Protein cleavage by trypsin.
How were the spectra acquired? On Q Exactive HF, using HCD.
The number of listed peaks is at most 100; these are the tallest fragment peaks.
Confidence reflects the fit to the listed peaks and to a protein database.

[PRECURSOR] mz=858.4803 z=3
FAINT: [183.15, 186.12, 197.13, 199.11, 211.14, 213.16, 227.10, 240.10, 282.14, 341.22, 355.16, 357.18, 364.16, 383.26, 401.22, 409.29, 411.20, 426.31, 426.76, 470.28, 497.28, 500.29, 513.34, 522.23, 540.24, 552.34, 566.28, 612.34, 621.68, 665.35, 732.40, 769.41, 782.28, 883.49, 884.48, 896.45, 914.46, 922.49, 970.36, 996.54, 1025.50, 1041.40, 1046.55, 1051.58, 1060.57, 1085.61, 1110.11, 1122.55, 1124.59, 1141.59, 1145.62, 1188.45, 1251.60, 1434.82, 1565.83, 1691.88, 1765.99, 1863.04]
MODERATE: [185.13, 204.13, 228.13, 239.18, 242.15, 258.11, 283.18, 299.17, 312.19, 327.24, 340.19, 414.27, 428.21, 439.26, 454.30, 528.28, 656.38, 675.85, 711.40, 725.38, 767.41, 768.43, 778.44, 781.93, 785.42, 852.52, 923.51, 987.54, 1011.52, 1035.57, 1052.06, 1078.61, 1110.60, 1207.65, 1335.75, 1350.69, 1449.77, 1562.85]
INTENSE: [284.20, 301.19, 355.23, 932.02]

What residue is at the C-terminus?
K = lysine.

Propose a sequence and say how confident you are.
AVLAVQEPPSFVKEPEPLEVLPGK, probability 0.99

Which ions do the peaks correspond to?
y(2) 204.13, y(3) 301.19, y(4) 414.27, y(5) 513.34, y(8) 852.52, y(8)²⁺ 426.76, y(10) 1078.61, y(11) 1207.65, y(12) 1335.75, y(13) 1434.82, y(16) 1765.99, y(16)²⁺ 883.49, y(17) 1863.04, y(17)²⁺ 932.02, y(18)²⁺ 996.54, y(19)²⁺ 1060.57, y(20)²⁺ 1110.11, y(21)²⁺ 1145.62, b(3) 284.20, b(4) 355.23, b(5) 454.30, b(7) 711.40, y(2)-H2O 186.12, y(3)-H2O 283.18, y(17)-NH3²⁺ 923.51, y(18)-H2O²⁺ 987.54, y(19)-H2O²⁺ 1051.58, y(19)-NH3²⁺ 1052.06, a(4) 327.24, a(5) 426.31, internal PL-CO 183.15, internal LA 185.13, internal EP-CO 199.11, internal PL 211.14, internal VL 213.16, internal EP 227.10, internal VQ 228.13, internal QE-H2O 240.10, internal QE 258.11, internal PPS 282.14, internal AVQ 299.17, internal EPL 340.19, internal QEP 355.16, internal VQE 357.18, internal VLAV 383.26, internal AVQE 428.21, internal PLEV 439.26, internal PPSFV 528.28, internal PLEVL 552.34, internal PEPLE 566.28, internal PPSFVK 656.38, internal PEPLEV 665.35, y(20)²⁺ M+1 1110.60

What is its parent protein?
Titin (A0A480SN35), residues 1352 to 1375; the same sequence is also encoded elsewhere (other genes: 1).